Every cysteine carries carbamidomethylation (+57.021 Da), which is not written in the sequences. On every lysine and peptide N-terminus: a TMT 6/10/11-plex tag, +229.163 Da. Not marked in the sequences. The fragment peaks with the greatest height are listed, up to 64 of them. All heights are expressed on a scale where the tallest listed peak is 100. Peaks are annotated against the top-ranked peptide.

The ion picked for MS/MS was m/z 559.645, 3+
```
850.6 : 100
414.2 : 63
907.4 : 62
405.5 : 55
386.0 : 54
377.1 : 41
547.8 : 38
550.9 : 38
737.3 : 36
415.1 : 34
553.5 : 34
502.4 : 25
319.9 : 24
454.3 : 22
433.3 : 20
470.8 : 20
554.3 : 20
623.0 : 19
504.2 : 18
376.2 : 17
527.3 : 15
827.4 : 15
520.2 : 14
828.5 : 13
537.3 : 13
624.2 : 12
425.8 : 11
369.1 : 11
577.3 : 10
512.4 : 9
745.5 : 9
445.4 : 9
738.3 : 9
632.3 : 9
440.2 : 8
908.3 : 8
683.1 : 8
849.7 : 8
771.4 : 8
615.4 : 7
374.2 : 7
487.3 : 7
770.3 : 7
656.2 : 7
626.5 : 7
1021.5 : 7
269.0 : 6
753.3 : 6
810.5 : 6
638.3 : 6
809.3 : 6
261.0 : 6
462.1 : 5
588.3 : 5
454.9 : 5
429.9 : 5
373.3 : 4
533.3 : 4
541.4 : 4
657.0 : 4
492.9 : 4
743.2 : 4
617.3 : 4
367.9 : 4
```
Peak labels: no assignments
Proposed peptides: no peptide assigned

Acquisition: Organisms in this study: Homo sapiens and Mus musculus. Experimental condition: material: sorted blood reticulocytes; method: TMT multiplexed, SPS-MS3 with FAIMS; fraction: BPRP fraction 06. enzyme=trypsin. Spectra were acquired by CID fragmentation. Fragment masses are of low resolution, good to about 0.5 m/z.